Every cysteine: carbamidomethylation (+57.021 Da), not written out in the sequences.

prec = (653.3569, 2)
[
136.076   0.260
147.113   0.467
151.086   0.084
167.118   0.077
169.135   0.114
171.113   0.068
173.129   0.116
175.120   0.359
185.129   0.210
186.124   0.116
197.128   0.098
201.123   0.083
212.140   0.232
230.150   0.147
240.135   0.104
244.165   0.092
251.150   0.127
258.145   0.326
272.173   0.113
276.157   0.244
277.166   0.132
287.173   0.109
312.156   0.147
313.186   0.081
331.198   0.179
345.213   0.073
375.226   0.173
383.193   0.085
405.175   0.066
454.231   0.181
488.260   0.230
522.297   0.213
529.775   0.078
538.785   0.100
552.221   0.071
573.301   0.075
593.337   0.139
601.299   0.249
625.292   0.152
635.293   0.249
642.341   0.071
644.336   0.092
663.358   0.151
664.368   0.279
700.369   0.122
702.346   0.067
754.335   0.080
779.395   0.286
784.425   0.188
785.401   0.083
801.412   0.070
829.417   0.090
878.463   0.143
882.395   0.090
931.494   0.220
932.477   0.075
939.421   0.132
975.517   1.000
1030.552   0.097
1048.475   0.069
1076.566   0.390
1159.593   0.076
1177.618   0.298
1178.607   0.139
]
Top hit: KTTPVDAAFVEK [99%]
Modifications: none | Monoisotopic mass: 1304.6976 Da | Mass error: +1.2 ppm | Matched intensity: 63% | Measured neutral mass: 1304.699 Da | Peptide ends: one end was not made by the enzyme
Matched peaks: y9 (975.517) | y1 (147.113) | y10 (1076.566) | y2-H2O (258.145) | y11 (1177.618) | y7 (779.395) | y6 (664.368) | int. PVDAAF (601.299) | y2 (276.157) | b2-H2O (212.140) | y9²⁺ (488.260) | b9 (931.494) | y4 (522.297) | b8 (784.425) | int. PVDAA (454.231) | b3 (331.198) | y3 (375.226) | b2 (230.150) | int. PVD (312.156) | y8 (878.463) | y5 (593.337) | int. PV-CO (169.135) | y10²⁺ (538.785) | int. PV (197.128) | b10 (1030.552) | int. PVDA (383.193) | b3-H2O (313.186) | y10-H2O²⁺ (529.775) | b11 (1159.593) | b6 (642.341) | int. DAAF (405.175)

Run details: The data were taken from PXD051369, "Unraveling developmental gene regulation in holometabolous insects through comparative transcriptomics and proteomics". Material from Bombyx mori was analysed. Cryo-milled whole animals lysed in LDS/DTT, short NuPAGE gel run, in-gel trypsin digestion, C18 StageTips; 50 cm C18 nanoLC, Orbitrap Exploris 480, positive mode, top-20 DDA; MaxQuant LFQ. Digestion: trypsin. Acquired on Orbitrap Exploris 480 with HCD.